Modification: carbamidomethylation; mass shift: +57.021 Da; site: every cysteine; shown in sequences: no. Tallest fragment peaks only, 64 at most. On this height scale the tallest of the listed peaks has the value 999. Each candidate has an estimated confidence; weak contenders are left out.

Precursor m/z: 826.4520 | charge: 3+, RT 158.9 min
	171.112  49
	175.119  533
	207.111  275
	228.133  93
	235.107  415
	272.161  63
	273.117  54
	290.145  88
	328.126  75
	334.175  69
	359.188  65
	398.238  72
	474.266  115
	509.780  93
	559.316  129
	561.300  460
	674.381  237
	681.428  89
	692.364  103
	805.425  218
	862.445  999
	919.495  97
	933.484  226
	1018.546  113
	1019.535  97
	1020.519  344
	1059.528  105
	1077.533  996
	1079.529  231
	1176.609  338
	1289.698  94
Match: YAVSSLAVAGVVALVGSAGMISAIDR
Confidence in the match: very strong
Mods: none
Elemental formula: C109H185N29O34S
Calculated mass: 2476.3359 Da
Matched intensity: 88%
Bond coverage: 17 of 25
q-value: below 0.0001
Assignments:
int(AV)	171.112
y1	175.119
a2	207.111
int(VAG)	228.133
b2	235.107
int(SLA)	272.161
y2-17	273.117
y2	290.145
b3	334.175
y4	474.266
y5	561.300
y6	674.381
b7	692.364
y7	805.425
y8	862.445
b10	919.495
y9	933.484
b11	1018.546
y10	1020.519
y11-18	1059.528
y11	1077.533
y12	1176.609
y13	1289.698

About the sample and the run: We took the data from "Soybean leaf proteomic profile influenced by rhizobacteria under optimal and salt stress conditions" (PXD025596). Sample origin: Glycine max. Soybean seeds were inoculated with the rhizobacteria Rhizobium sp. SL42, Hydrogenophaga sp. SL48, or both, with or without Bradyrhizobium japonicum, and grown under optimal or 150 mM NaCl conditions. Leaf proteomes were compared between inoculated and control plants to study growth promotion and salt stress responses. Conditions of this sample: material: leaf; setting: growth chamber, vermiculite; time: 28 days after planting. enzyme=trypsin. Source instrument: Q Exactive HF.